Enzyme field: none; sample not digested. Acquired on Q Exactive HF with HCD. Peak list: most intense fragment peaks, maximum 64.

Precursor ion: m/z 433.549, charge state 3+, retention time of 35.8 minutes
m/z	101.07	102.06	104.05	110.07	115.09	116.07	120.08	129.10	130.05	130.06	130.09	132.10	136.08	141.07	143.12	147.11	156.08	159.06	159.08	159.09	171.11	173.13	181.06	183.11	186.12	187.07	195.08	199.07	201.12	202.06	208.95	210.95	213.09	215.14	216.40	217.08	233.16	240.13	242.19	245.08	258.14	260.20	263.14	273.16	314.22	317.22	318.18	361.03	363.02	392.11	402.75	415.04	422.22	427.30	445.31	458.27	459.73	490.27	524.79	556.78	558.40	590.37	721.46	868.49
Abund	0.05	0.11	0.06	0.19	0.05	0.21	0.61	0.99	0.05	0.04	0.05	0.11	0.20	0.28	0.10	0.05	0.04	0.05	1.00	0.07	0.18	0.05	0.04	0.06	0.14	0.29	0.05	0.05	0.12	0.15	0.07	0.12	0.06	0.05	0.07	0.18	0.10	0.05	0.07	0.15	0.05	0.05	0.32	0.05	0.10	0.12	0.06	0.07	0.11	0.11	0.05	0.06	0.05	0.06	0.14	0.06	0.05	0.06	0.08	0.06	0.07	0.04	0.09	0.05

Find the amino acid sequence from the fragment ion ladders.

With a charge of 3+, the precursor at m/z 433.549 amounts to 1297.625 Da as a neutral molecule.

y ions, from the C-terminus, starting at water plus a proton (19.018):
y1 132.10: +113.08 = L/I
y2 260.20: +128.10 = K
y3 317.22: +57.02 = G
y4 445.31: +128.09 = K
y5 558.40: +113.09 = L/I
y6 721.46: +163.06 = Y
y7 868.49: +147.03 = M(+15.99)
The gap from the last y ion to the whole peptide (MH+) is 430.14, which corresponds to a stretch of undetermined residues

So far the sequence reads [gap 430.14]M[Oxidation]YLKGKL, with masses in place of the unread parts. Mass does not tell L from I, so L stands for either.

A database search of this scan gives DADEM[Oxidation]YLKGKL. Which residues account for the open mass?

430.14 = DADE (calculated 430.134)
The whole peptide comes to 1297.622 Da, against 1297.625 measured.

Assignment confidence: 0.99
Interpreted peaks:
imm E: 102.06
imm M: 104.05
y1: 132.10
imm Y: 136.08
a2: 159.08
b2: 187.07
y2-18: 242.19
y2: 260.20
internal KGK: 314.22
y3: 317.22
internal DEM[Oxidation]: 392.11
y4-18: 427.30
y4: 445.31
y8-18^2+: 490.27
y9-64^2+: 524.79
y9^2+: 556.78
y5: 558.40
y6: 721.46
y7: 868.49